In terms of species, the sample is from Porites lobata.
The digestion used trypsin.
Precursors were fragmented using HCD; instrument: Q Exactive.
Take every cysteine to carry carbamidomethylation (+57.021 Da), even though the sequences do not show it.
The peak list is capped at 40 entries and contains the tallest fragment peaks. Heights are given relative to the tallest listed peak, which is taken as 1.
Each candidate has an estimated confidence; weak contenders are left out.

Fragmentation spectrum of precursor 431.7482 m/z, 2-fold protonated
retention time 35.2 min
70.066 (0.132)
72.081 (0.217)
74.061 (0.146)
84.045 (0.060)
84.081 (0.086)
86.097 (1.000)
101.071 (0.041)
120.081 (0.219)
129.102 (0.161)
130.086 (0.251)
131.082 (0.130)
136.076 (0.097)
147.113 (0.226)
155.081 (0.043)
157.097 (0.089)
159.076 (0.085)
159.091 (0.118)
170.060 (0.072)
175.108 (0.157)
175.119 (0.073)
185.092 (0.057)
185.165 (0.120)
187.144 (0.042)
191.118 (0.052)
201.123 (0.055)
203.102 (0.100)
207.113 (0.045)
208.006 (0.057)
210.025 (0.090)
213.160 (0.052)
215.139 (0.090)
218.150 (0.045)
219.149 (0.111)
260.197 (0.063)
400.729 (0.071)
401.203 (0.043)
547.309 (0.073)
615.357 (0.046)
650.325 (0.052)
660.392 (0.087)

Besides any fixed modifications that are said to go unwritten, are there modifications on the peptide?
No modification to report.

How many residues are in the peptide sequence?
A total of 8 residues.

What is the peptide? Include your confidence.
TTLSEAIK (99%)

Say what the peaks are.
74.061 → a1
84.045 → imm. E-H2O
84.081 → imm. K-NH3
86.097 → imm. L/I
129.102 → y1-H2O
130.086 → y1-NH3
147.113 → y1
175.108 → a2
185.092 → b2-H2O
187.144 → internal-TL-CO
201.123 → internal-LS
203.102 → b2
215.139 → internal-TL
260.197 → y2
401.203 → internal-LSEA
547.309 → y5
660.392 → y6

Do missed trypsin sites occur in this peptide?
It has none.

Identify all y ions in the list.
y1, y2, y5 and y6.

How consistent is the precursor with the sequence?
The calculated value is m/z 431.7477, and the resulting error is +1.3 ppm.

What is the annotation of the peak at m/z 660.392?
The ion at m/z 660.392 is y6, corresponding to the last 6 residues (LSEAIK), charge 1+.